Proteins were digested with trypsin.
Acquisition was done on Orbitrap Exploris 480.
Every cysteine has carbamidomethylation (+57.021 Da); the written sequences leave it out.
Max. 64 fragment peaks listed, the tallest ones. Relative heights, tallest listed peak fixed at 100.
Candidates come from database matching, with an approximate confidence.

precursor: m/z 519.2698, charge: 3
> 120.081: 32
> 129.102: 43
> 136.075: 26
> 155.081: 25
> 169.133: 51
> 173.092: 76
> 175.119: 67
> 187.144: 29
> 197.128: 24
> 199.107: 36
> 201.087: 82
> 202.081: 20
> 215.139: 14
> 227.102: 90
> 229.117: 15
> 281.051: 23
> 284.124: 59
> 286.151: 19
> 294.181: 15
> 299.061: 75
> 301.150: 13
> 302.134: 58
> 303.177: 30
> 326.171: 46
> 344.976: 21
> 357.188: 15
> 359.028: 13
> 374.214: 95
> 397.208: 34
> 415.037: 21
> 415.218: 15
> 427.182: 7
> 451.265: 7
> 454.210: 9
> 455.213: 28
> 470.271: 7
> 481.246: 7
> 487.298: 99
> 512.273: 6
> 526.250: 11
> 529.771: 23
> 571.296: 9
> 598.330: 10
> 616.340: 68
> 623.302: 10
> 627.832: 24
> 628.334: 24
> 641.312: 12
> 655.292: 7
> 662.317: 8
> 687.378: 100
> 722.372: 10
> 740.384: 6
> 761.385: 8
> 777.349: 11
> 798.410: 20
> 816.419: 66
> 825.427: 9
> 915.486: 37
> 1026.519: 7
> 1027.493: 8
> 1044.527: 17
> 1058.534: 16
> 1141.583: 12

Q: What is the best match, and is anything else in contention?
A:
1. AETLPEVEAELAQR 0.99

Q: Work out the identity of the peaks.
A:
mz,ion
173.092,a2
175.119,y1
187.144,int TL-CO
197.128,int TL-H2O
199.107,int PE-CO
201.087,b2
215.139,int TL
227.102,int PE
229.117,int EV
284.124,b3-H2O
286.151,y2-NH3
302.134,b3
303.177,y2
326.171,int PEV
357.188,y3-NH3
374.214,y3
397.208,b4-H2O
415.218,b4
455.213,int PEVE
470.271,y4-NH3
487.298,y4
512.273,b5
526.250,int PEVEA
571.296,y10^2
598.330,y5-H2O
616.340,y5
623.302,b6-H2O
627.832,y11^2
628.334,y11^2+i
641.312,b6
655.292,int PEVEAE
687.378,y6
722.372,b7-H2O
740.384,b7
798.410,y7-H2O
816.419,y7
915.486,y8
1026.519,y9-H2O
1044.527,y9
1141.583,y10

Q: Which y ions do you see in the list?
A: y1, y2, y3, y4, y5, y6, y7, y8, y9, y10 and y11.

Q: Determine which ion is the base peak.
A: At m/z 687.378: y6, corresponding to the last 6 residues (AELAQR), charge 1+.

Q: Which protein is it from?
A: Liprin-alpha-4 (PPFIA4, O75335, Homo sapiens), residues 361 to 374 (not unique: other genes encoding it, 4).

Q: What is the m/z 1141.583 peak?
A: The peak at m/z 1141.583 is assigned to y10, which represents the last 10 residues (PEVEAELAQR), charge 1+.